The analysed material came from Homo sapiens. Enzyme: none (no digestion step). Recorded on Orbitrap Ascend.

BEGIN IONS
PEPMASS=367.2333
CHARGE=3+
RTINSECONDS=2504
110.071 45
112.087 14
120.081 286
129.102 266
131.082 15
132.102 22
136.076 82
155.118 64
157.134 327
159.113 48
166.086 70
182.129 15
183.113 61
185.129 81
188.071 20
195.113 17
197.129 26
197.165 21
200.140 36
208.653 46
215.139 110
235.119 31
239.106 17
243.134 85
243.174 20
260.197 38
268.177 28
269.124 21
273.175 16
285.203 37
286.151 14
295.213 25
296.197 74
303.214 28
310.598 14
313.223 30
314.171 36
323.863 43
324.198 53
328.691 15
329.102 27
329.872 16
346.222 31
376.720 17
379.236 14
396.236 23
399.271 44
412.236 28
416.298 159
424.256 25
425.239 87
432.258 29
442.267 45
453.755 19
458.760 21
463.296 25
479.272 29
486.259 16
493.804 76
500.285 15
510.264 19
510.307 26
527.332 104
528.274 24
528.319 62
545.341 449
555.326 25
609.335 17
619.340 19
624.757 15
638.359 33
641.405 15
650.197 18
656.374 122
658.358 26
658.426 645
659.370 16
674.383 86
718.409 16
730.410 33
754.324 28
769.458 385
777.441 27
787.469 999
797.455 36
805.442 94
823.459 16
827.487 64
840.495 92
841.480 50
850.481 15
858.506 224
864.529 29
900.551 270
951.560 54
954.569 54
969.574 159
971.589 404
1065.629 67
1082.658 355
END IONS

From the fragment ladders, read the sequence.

The neutral mass is 1098.678 Da for the 3+ precursor at m/z 367.2333.

Starting from water plus a proton (19.018), the y series reads from the C-terminus:
y1 132.102: +113.084 = L/I
y2 260.197: +128.095 = K
y3 416.298: +156.101 = R
y4 545.341: +129.043 = E
y5 658.426: +113.085 = L/I
y6 787.469: +129.043 = E
y7 900.551: +113.082 = L/I
y8 971.589: +71.038 = A
Last y ion to MH+: 128.10 = K

Stepping through the b ions from the N-terminus, beginning from a proton (1.007):
b2 200.140: +199.133 = tentatively A + K, order unknown
b3 313.223: +113.083 = L/I
b4 442.267: +129.044 = E
b 840.495: +398.228 = a gap (residues unknown)
MH+ less water exceeds the last b ion by 241.18, corresponding to tentatively K + L/I, order unknown

The spectrum matches KALELERKL, whose calculated mass is 1098.676 Da. The masses do not tell L from I, so that choice is not read from the ladders.

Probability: 99%
Assignments:
y_6 787.469
y_5 658.426
y_4 545.341
y_8 971.589
y_6-H2O 769.458
int. AL-CO 157.134
y_7 900.551
y_3 416.298
int. LE-CO 215.139
y_4-H2O 527.332
b_7 840.495
b_4-NH3 425.239
int. LE 243.134
int. AL 185.129
b_3-NH3 296.197
y_4-NH3 528.319
b_2-NH3 183.113
b_8-NH3 951.560
y_8-NH3 954.569
y_3^2 208.653
b_4 442.267
y_3-NH3 399.271
y_2 260.197
int. RK 285.203
b_2 200.140
int. ALE 314.171
b_3 313.223
b_7-NH3^2 412.236
b_3-H2O 295.213
b_4-H2O 424.256
y_1 132.102
y_4^2 273.175
y_5-NH3 641.405
b_2-H2O 182.129
imm. R-NH3 112.087
int. ER 286.151